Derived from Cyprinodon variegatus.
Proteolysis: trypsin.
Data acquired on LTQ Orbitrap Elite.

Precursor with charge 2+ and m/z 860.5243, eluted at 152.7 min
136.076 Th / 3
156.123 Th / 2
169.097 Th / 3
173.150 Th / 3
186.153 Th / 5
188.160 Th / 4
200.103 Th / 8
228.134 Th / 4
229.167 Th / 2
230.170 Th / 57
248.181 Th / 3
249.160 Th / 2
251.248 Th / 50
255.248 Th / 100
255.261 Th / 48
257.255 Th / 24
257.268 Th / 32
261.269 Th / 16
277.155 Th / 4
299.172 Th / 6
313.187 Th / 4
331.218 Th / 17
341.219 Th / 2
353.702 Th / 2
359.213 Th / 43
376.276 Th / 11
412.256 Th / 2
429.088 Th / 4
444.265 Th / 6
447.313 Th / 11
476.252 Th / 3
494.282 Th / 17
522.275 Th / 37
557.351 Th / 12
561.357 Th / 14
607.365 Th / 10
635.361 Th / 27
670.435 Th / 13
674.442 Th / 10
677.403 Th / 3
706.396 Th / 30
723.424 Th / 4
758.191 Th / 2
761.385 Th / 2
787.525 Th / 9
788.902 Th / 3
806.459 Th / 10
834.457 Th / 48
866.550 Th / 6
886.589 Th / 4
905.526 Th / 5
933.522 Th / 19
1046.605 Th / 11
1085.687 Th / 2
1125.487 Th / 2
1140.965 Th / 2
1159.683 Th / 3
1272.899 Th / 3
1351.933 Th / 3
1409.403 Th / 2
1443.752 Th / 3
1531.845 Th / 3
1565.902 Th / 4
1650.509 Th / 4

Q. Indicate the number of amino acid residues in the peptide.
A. 11 residues in total.

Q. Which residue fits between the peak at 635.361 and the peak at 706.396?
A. That is a gap of 71.035, so it matches alanine (A) (residue mass 71.037).

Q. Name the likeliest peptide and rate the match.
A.
1) (tmt)-EYIAQVLLNAK(tmt) (99%)

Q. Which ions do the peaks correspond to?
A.
- 376.276: y1 +K(tmt)
- 447.313: y2 +A
- 561.357: y3 +N
- 674.442: y4 +L
- 787.525: y5 +L
- 886.589: y6 +V
- 1085.687: y8 +AQ
- 359.213: b1 +(tmt)-E
- 522.275: b2 +Y
- 635.361: b3 +I
- 706.396: b4 +A
- 834.457: b5 +Q
- 933.522: b6 +V
- 1046.605: b7 +L
- 1159.683: b8 +L
- 331.218: a1
- 494.282: a2
- 607.365: a3
- 806.459: a5
- 905.526: a6
- 200.103: internal-AQ
- 228.134: internal-QV
- 249.160: internal-YI-CO
- 277.155: internal-YI
- 299.172: internal-AQV
- 313.187: internal-IAQ
- 341.219: internal-QVL
- 412.256: internal-IAQV
- 476.252: internal-YIAQ
- 136.076: Y immonium
- 230.170: cleaved tag

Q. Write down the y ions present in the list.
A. y1, y2, y3, y4, y5, y6 and y8.

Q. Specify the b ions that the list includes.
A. b1, b2, b3, b4, b5, b6, b7 and b8.

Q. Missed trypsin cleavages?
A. Zero missed sites.